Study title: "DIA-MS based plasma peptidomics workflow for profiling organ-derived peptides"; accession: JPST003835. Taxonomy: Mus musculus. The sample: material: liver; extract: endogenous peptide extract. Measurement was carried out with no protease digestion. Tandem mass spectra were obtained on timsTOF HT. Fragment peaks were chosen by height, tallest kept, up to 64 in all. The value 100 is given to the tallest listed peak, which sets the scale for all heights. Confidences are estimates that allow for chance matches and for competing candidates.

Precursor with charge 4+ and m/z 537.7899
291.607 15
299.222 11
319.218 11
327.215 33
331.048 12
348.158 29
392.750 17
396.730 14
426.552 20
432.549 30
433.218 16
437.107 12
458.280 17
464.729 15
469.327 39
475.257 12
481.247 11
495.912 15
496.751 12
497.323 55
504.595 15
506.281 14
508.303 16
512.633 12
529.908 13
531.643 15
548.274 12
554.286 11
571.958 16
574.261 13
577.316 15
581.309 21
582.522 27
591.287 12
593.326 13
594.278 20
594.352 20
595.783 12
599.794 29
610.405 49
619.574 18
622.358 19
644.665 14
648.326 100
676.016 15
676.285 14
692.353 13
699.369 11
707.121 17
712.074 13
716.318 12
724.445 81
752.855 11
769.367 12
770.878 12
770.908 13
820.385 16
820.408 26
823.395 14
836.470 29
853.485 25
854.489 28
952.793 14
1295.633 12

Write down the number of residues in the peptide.
Peptide length = 19 residues.

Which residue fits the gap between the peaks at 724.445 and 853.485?
Taking the difference yields 129.040, in agreement with glutamate (E), residue mass 129.043.

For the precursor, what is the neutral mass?
That works out to 2147.130 Da: (m/z − 1.00728) × 4.

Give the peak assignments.
506.281	y4+
577.316	y5+ +A
820.408	y7+ +EN
599.794	y10++ +SYK
1295.633	y11+ +P
648.326	y11++
432.549	y11+++
327.215	b3+ +AVR
497.323	b5+ +AV
610.405	b6+ +I
724.445	b7+ +N
853.485	b8+ +E
591.287	y10-NH3++
836.470	b8-NH3+
299.222	a3+
469.327	a5+
348.158	internal-PSY

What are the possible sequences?
  AVRAVINEPSYKENAMRLS, 0.99

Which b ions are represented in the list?
b3, b5, b6, b7 and b8.

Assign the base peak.
m/z 648.326 corresponds to y11++, i.e. the last 11 residues (PSYKENAMRLS), charge 2+.